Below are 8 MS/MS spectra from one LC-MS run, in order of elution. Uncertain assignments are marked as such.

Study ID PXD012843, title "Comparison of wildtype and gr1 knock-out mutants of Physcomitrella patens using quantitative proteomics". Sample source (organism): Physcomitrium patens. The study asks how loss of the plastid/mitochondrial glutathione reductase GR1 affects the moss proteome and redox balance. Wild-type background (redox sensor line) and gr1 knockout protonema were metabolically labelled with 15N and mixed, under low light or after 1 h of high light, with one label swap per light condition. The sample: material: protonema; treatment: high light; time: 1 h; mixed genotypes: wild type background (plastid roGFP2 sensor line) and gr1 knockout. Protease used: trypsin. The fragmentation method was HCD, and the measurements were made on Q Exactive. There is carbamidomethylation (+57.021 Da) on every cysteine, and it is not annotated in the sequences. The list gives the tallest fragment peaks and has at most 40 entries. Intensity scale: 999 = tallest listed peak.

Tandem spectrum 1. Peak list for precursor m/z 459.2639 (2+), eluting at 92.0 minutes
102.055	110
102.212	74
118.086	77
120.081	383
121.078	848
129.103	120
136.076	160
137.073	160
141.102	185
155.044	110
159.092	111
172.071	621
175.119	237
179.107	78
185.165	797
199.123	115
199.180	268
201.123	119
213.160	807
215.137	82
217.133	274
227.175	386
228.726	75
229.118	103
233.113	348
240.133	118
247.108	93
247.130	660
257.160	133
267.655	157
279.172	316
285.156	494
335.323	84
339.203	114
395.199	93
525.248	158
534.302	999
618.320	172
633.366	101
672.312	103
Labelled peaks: 136.076 immonium Y | 155.044 b2-NH3 | 172.071 b2 | 175.119 y1 | 257.160 a3 | 267.655 y4^2+ | 285.156 b3 | 534.302 y4 | 633.366 y5
Matches:
1. GNLVPVYR, toss-up, 60%
Precursor neutral mass: 916.513 Da

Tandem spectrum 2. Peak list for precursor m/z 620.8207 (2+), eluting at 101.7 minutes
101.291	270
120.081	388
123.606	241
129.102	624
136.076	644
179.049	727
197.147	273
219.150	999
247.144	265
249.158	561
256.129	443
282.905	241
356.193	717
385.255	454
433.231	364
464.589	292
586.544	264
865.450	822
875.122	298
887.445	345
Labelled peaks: 120.081 immonium F | 219.150 a2 | 247.144 b2 | 356.193 y7^2+ | 385.255 y3 | 433.231 y9^2+ | 865.450 y9
Matches:
1. FVEPGPGGDPIR, very likely, 85%
Mods: none
Elemental formula: C56H85N15O17
Precursor error: +1.7 ppm
Bond coverage: 4 of 11
Precursor neutral mass: 1239.627 Da

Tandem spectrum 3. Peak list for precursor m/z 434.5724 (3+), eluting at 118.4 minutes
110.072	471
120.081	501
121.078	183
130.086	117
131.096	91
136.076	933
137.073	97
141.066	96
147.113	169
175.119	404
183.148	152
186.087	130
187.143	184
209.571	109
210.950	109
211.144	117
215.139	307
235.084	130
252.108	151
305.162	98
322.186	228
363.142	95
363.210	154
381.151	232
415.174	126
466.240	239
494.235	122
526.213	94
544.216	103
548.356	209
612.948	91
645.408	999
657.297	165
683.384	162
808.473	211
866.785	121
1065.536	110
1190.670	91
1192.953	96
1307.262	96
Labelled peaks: 110.072 immonium H | 120.081 immonium F | 136.076 immonium Y | 175.119 y1 | 183.148 int(PI-CO) | 211.144 int(PI) | 215.139 a2 | 252.108 int(NH) | 305.162 y2-NH3 | 322.186 y2 | 363.142 int(ENH-H2O) | 381.151 int(ENH) | 415.174 int(NHY) | 466.240 a4 | 494.235 b4 | 544.216 int(ENHY) | 548.356 y4 | 645.408 y5 | 657.297 b5 | 808.473 y6
Matches:
1. LENHYPILFR, very likely, 95%
Mods: none
Elemental formula: C62H92N16O15
Precursor error: +2.0 ppm
Bond coverage: 5 of 9
Precursor neutral mass: 1300.695 Da

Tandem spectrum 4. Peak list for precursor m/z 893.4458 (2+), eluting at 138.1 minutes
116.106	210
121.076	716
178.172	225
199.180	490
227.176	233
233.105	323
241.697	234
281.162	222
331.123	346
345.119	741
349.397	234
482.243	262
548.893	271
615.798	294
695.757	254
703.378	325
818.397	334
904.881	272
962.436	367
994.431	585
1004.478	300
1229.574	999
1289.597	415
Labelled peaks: 199.180 a2 | 227.176 b2 | 331.123 int(SAGD) | 703.378 y7 | 818.397 y8 | 1004.478 y9 | 1229.574 y12
Matches:
1. ILSAGDPGAWDEGGVSVR, very likely, 90%
Mods: none
Elemental formula: C77H120N22O27
Precursor error: +4.3 ppm
Bond coverage: 5 of 17
Precursor neutral mass: 1784.877 Da

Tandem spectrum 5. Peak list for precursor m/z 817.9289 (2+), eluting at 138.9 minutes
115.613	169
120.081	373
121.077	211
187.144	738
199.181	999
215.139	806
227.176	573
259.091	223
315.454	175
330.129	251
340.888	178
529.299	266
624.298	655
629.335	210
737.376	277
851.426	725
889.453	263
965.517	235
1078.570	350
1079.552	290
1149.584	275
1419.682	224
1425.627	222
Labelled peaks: 199.181 a2 | 227.176 b2 | 259.091 int(EE) | 330.129 int(EEA) | 624.298 y6 | 737.376 y7 | 851.426 y8 | 1078.570 y10 | 1149.584 y11
Matches:
1. LLEEANLNIGYDAAK with an M+1 precursor, very likely, 85%
Mods: none
Elemental formula: C72H116N18O25
Bond coverage: 6 of 14
Precursor neutral mass: 1633.843 Da (M+1 peak)

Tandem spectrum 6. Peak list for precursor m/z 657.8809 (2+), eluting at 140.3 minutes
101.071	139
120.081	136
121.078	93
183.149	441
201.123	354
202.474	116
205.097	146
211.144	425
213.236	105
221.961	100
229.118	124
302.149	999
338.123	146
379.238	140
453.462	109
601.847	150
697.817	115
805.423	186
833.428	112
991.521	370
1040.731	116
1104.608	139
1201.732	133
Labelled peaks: 183.149 a2 | 211.144 b2 | 805.423 y7 | 991.521 y9 | 1104.608 y10
Matches:
1. LPISVIEDSTIK, very likely, 85%
Mods: none
Elemental formula: C59H103N13O20
Precursor error: +2.3 ppm
Bond coverage: 3 of 11
Precursor neutral mass: 1313.747 Da

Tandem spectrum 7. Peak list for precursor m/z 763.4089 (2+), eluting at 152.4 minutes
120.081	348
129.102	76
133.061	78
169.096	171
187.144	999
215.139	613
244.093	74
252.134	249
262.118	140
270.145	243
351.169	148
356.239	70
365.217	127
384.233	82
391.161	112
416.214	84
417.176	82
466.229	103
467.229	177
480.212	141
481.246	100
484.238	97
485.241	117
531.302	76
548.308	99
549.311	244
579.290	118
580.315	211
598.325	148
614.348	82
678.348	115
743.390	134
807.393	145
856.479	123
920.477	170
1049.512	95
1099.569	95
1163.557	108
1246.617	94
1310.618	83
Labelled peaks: nothing assigned
Matches: no reliable match
Precursor neutral mass: 1524.803 Da

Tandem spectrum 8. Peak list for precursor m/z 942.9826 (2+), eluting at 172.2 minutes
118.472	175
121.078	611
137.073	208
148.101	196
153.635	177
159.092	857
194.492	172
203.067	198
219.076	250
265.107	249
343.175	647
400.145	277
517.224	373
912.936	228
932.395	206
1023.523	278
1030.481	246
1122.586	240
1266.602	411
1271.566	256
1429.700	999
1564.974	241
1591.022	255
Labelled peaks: 159.092 immonium W | 343.175 b3 | 1023.523 y9 | 1122.586 y10 | 1429.700 y13
Matches:
1. VGWIYGSVTEDVVTGFR, very likely, 85%
Mods: none
Elemental formula: C87H129N21O26
Precursor error: +4.7 ppm
Bond coverage: 4 of 16
Precursor neutral mass: 1883.951 Da